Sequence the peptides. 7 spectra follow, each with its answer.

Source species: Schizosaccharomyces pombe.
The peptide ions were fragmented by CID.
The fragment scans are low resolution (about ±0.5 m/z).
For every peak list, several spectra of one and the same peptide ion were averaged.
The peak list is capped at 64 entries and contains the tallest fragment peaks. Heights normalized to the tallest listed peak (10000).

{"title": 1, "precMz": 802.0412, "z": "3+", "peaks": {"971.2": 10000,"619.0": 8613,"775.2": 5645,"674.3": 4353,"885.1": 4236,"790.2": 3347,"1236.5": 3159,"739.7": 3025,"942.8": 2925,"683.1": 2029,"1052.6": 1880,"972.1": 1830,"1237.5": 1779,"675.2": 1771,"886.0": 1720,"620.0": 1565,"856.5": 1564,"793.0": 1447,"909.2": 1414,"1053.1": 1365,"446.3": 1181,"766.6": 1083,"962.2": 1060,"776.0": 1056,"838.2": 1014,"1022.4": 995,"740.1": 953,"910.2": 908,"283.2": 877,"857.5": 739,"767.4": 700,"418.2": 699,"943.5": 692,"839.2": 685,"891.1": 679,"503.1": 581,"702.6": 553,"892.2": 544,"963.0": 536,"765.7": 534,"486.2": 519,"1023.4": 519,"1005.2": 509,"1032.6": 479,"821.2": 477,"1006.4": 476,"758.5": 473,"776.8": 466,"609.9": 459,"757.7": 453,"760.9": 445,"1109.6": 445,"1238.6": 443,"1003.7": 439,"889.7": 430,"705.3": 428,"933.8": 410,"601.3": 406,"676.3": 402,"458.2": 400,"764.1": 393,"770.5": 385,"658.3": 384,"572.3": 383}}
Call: EGNYGDGYALQPSYIHEYLSK
Confidence: high, 99%
Peak labels:
283.2: b3-H2O
503.1: b5-H2O
619.0: y10++
683.1: y11++
739.7: y12++
775.2: y13++
838.2: b8-H2O
856.5: y14++
885.1: y15++
909.2: b9-H2O
910.2: b9-H2O M+1
942.8: y16++
962.2: y17-H2O++
971.2: y17++
1022.4: b10-H2O
1052.6: y8 or y18++
1109.6: y19++
1236.5: y10
1237.5: y10 M+1

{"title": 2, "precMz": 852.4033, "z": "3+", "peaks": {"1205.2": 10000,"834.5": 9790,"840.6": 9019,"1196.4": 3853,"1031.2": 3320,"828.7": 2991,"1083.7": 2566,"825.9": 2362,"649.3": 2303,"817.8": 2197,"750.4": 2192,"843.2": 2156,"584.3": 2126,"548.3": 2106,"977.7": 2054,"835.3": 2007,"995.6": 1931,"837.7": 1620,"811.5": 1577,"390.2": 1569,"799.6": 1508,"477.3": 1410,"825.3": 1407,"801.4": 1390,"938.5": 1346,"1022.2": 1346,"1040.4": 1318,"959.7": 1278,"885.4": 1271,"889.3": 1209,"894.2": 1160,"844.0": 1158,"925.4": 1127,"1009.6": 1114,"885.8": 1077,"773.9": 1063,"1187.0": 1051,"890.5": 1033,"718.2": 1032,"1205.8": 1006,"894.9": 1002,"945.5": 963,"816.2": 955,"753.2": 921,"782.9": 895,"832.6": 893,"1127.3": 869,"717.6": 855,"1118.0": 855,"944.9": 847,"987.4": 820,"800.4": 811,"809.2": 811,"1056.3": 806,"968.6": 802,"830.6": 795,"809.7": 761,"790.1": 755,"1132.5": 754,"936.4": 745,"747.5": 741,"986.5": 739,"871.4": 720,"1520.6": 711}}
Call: EQENTSTVNESDVLATSTTASSGVK
Confidence: high, 99%
Peak labels:
390.2: y4
477.3: y5
548.3: y6
584.3: b5-H2O
649.3: y7
717.6: b13++
750.4: y8
773.9: b14++
809.7: b15++
871.4: b8-H2O
889.3: b8
938.5: y10
944.9: b18-H2O++
968.6: y20-H2O++
977.7: y20++
986.5: b9-NH3
995.6: b19-H2O++
1009.6: y11
1031.2: b20-H2O++
1083.7: b21++
1118.0: b22-H2O++
1127.3: b22++
1132.5: b10
1196.4: b24-H2O++
1205.2: b24++

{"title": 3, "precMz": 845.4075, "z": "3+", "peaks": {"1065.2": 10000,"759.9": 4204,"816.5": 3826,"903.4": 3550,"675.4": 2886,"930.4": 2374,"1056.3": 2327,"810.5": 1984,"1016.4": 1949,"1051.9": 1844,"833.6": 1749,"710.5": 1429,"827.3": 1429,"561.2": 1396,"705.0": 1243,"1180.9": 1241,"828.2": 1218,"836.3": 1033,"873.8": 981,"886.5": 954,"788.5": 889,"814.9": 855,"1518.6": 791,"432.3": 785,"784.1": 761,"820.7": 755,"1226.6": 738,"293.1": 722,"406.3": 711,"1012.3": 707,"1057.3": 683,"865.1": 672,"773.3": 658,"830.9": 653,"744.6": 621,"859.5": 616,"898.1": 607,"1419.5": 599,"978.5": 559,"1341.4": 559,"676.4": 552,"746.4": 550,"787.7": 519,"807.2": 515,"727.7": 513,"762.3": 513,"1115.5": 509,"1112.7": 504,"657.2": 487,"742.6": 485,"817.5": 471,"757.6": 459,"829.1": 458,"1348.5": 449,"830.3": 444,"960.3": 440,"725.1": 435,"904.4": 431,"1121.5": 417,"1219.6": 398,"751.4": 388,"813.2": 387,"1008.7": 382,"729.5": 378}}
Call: EYIPNELTC[Carbamidomethyl]VEAVLDINEQER
Confidence: high, 99%
Peak labels:
293.1: b2
406.3: b3
432.3: y3
561.2: y4
657.2: y5-H2O
675.4: y5
676.4: y5 M+1
710.5: b12++
746.4: b6
759.9: b13++
788.5: y6
816.5: b14++
859.5: b7
873.8: b15++
903.4: y7
904.4: y7 M+1
930.4: b16++
960.3: b8
978.5: b17-H2O++
1016.4: y8
1051.9: b18++
1056.3: y18-H2O++ or y18-NH3++
1065.2: y18++
1115.5: y9
1121.5: y19++
1180.9: b20++
1219.6: b10
1348.5: b11
1419.5: b12
1518.6: b13

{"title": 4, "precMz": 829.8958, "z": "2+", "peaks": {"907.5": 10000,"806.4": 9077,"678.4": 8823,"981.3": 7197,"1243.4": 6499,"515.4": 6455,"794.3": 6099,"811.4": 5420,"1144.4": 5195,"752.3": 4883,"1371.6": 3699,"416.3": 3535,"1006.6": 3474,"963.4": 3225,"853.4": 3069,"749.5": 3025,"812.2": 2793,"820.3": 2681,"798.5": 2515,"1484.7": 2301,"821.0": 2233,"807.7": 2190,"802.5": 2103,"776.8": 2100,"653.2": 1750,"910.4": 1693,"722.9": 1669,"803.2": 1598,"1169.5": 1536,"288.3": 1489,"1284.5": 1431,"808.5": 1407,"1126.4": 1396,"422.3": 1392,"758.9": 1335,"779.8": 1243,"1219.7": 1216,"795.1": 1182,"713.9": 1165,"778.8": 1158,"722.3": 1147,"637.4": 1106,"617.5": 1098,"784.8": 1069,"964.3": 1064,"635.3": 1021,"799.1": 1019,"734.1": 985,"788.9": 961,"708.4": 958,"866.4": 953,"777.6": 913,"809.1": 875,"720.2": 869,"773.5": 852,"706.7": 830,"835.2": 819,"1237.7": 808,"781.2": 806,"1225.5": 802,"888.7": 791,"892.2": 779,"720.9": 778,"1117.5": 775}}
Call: DVC[Carbamidomethyl]DYVTGAYVQLR
Confidence: high, 99%
Peak labels:
288.3: y2
416.3: y3
515.4: y4
635.3: b5-H2O
653.2: b5
678.4: y5
722.9: y12++
749.5: y6
752.3: b6
806.4: y7
821.0: parent-H2O++
853.4: b7
892.2: b8-H2O
907.5: y8
910.4: b8
963.4: b9-H2O
964.3: b9-H2O M+1
981.3: b9
1006.6: y9
1126.4: b10-H2O
1144.4: b10
1169.5: y10
1225.5: b11-H2O
1243.4: b11
1371.6: b12
1484.7: b13

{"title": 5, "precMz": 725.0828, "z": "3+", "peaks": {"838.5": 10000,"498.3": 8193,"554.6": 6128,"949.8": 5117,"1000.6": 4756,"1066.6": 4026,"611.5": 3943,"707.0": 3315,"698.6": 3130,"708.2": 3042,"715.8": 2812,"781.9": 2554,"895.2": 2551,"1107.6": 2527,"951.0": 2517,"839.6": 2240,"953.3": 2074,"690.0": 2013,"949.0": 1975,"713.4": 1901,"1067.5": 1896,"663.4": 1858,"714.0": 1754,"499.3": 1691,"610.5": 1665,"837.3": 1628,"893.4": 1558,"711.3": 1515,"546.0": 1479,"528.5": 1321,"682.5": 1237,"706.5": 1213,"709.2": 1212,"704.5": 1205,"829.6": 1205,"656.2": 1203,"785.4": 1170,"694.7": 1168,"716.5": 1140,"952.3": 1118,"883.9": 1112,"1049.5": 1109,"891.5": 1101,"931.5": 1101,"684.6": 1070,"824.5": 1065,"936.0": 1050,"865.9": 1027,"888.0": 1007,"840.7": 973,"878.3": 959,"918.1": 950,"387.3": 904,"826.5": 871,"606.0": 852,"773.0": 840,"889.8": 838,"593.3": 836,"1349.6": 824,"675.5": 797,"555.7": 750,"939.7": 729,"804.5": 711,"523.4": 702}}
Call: AELALLNNNLPADVNIPLLR
Confidence: fairly high, 90%
Peak labels:
498.3: y4 or b5
554.6: y10++
593.3: b6-H2O or y5-H2O
675.5: b13++
773.0: b15-H2O++ or y14-H2O++
781.9: y14++ or b15++
824.5: y7
829.6: b16-H2O++ or y15-H2O++
838.5: y15++ or b16++
895.2: y16++
939.7: y8
1066.6: b10
1067.5: b10 M+1
1107.6: y10
1349.6: b13

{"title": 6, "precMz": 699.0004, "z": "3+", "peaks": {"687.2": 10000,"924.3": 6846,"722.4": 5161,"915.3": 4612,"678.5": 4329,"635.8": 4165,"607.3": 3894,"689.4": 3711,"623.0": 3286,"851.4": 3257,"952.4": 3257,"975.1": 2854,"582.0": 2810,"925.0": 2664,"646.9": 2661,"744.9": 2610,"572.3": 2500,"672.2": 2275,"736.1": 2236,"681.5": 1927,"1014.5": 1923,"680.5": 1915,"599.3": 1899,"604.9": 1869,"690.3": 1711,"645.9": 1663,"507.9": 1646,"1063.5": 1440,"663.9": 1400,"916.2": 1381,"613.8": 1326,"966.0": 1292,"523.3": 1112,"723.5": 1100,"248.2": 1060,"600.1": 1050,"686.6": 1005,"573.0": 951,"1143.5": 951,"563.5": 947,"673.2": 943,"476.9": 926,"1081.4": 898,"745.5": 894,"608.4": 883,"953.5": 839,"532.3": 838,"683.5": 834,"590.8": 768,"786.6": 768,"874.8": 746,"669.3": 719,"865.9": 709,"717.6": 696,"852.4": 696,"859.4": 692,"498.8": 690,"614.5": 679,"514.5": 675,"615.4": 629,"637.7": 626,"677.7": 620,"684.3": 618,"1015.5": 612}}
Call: GDVHYTIEVETEDPYVTK
Confidence: high, 99%
Peak labels:
248.2: y2
476.9: y8++
498.8: b9-H2O++
507.9: b9++
532.3: y9-H2O++
563.5: b10-H2O++
572.3: b5 or b10++
590.8: y10++
607.3: y5
608.4: y5 M+1
613.8: b11-H2O++
623.0: b11++
678.5: b12-H2O++
687.2: b12++
722.4: y6
723.5: y6 M+1
744.9: b13++
851.4: y7
852.4: y7 M+1
865.9: b15-H2O++
874.8: b15++
915.3: b8 or b16-H2O++
924.3: b16++
952.4: y8
953.5: y8 M+1
966.0: b17-H2O++
975.1: b17++
1014.5: b9
1015.5: b9 M+1
1063.5: y9-H2O
1081.4: y9
1143.5: b10

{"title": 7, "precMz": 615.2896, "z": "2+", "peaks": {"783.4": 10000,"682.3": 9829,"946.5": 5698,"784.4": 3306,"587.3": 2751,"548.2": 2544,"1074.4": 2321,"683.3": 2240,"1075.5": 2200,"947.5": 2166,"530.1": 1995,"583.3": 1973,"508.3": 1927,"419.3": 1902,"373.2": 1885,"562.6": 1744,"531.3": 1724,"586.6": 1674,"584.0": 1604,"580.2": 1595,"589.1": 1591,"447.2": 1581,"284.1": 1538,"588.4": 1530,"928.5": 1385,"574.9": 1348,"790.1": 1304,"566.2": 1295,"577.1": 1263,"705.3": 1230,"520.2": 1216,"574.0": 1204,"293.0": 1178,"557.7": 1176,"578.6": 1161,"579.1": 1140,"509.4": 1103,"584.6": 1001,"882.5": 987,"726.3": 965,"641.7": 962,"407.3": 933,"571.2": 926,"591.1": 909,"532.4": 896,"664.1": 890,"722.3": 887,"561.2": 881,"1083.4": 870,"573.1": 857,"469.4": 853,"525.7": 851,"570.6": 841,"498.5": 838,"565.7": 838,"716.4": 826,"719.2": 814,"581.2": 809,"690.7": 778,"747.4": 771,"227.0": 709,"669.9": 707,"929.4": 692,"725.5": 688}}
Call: GPEYTSSTM[Oxidation]LK
Confidence: high, 99%
Peak labels:
284.1: b3
407.3: y3
447.2: b4
508.3: y4
548.2: b5
682.3: y6
683.3: y6 M+1
722.3: b7
783.4: y7
784.4: y7 M+1
946.5: y8
947.5: y8 M+1
1075.5: y9
1083.4: b10